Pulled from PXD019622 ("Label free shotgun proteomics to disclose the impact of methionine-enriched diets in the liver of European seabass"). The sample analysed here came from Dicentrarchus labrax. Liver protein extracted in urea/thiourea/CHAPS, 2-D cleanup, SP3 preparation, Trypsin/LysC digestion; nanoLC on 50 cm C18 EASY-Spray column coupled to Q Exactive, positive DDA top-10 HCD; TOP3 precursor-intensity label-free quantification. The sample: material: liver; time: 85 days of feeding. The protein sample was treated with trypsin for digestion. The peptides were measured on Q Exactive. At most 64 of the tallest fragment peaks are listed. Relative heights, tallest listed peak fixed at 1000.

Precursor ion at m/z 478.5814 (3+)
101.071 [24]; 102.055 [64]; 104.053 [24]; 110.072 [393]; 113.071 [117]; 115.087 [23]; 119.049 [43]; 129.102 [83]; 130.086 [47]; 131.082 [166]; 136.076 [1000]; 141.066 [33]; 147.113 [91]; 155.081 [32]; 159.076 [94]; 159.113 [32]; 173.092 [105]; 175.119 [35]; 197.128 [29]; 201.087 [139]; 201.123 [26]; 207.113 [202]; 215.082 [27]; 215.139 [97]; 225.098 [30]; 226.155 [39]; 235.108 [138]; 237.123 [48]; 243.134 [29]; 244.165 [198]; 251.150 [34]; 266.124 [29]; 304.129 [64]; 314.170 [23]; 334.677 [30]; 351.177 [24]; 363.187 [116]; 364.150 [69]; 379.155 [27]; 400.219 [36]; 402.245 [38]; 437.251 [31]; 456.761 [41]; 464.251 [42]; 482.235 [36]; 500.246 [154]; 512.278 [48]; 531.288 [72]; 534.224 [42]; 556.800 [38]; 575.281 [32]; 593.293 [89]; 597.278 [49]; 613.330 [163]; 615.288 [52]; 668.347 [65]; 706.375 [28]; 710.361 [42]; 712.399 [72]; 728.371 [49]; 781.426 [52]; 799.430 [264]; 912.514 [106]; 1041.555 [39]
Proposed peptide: GTYAELSVLHSEK 99%
Modified residues: none
Monoisotopic mass: 1432.7198 Da
Precursor mass error: +1.8 ppm
Explained intensity: 75%
Bond coverage: 10 of 12
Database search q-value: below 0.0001
Protein: Hemoglobin, beta embryonic 1.3 (LOC127357134, A0A1L6V015)
Location: 84-96
Measured neutral mass: 1432.722 Da
Order not shown by the fragments: G1-T2, S11-E12
Annotation: [(102.055, "imm. E"), (110.072, "imm. H"), (129.102, "y1-H2O"), (130.086, "y1-NH3"), (131.082, "a2"), (136.076, "imm. Y"), (141.066, "b2-H2O"), (147.113, "y1"), (159.076, "b2"), (173.092, "y3-H2O^2"), (201.087, "internal AE"), (201.123, "internal LS"), (207.113, "internal YA-CO"), (215.139, "internal EL-CO"), (225.098, "internal HS"), (235.108, "internal YA"), (243.134, "internal EL"), (251.150, "internal LH"), (304.129, "b3-H2O"), (314.170, "internal AEL"), (363.187, "y3"), (364.150, "internal YAE"), (400.219, "y7^2"), (437.251, "internal SVLH"), (456.761, "y8^2"), (482.235, "y4-H2O"), (500.246, "y4"), (512.278, "y9-H2O^2"), (556.800, "y10^2"), (613.330, "y5"), (712.399, "y6"), (781.426, "y7-H2O"), (799.430, "y7"), (912.514, "y8"), (1041.555, "y9")]